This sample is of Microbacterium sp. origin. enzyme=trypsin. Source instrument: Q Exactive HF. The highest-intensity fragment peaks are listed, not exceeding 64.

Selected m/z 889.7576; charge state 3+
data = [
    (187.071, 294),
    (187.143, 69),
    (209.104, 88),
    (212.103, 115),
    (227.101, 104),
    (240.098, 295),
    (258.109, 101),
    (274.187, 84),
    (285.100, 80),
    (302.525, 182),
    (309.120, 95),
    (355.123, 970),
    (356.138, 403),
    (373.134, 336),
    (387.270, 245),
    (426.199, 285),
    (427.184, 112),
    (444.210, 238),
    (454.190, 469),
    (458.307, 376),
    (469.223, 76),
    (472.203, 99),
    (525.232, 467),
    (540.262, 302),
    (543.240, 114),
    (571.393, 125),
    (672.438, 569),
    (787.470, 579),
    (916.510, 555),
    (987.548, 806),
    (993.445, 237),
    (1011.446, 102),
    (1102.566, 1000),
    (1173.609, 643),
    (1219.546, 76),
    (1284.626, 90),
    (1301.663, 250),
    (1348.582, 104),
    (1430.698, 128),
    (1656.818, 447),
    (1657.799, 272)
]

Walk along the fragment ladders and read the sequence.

The uncharged mass of the precursor at m/z 889.7576 (3+) is 2666.251 Da.

The y ions, taken from the C-terminus, build up from water plus a proton (19.018):
y2 274.187: +255.169 = a gap that could be R + V
y3 387.270: +113.083 = L/I
y4 458.307: +71.037 = A
y5 571.393: +113.086 = L/I
y6 672.438: +101.045 = T
y7 787.470: +115.032 = D
y8 916.510: +129.040 = E
y9 987.548: +71.038 = A
y10 1102.566: +115.018 = D
y11 1173.609: +71.043 = A
y12 1301.663: +128.054 = Q
y13 1430.698: +129.035 = E
Subtracting the last y ion from MH+: 1236.56 = a gap of unknown composition

For the b series, read from the N-terminus and start from a proton (1.007):
b? 187.071: +186.064 = a gap that could be W, or A + D, or E + G
b? 258.109: +71.038 = A
b? 373.134: +115.025 = D
b? 472.203: +99.069 = V
b? 543.240: +71.037 = A
b? 1011.446: +468.206 = a gap of unknown composition

Given the precursor mass, the b ion at 1011.446 and the y ion at 1430.698 break bonds that are 226.12 apart: a gap of unknown composition

These steps get as far as [186.064]ADVA[468.206][226.12]EQADAEDTLAL[255.169], leaving the gaps open. Each L may be isoleucine.

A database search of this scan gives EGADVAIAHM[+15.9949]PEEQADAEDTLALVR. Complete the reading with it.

Gap 186.064 -> EG (186.064)
Gap 468.206 -> IAHM[+15.9949] (468.215)
Gap 226.12 -> PE (226.095)
Gap 255.169 -> VR (255.170)
The whole peptide comes to 2666.249 Da, against 2666.251 measured.

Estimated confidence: near certain, 99%
What each peak is: 274.187 [y(2)+] | 387.270 [y(3)+] | 458.307 [y(4)+] | 571.393 [y(5)+] | 672.438 [y(6)+] | 787.470 [y(7)+] | 916.510 [y(8)+] | 987.548 [y(9)+] | 1102.566 [y(10)+] | 1173.609 [y(11)+] | 1301.663 [y(12)+] | 1430.698 [y(13)+] | 1656.818 [y(15)+] | 187.071 [b(2)+] | 258.109 [b(3)+] | 373.134 [b(4)+] | 472.203 [b(5)+] | 543.240 [b(6)+] | 1011.446 [b(10)+] | 1284.626 [y(12)-NH3+] | 240.098 [b(3)-H2O+] | 355.123 [b(4)-H2O+] | 454.190 [b(5)-H2O+] | 525.232 [b(6)-H2O+] | 993.445 [b(10)-H2O+] | 1219.546 [b(12)-H2O+] | 1348.582 [b(13)-H2O+] | 444.210 [a(5)+] | 209.104 [int(AH)] | 227.101 [int(PE)] | 285.100 [int(HM[+15.9949])] | 356.138 [int(AHM[+15.9949])] | 469.223 [int(IAHM[+15.9949])]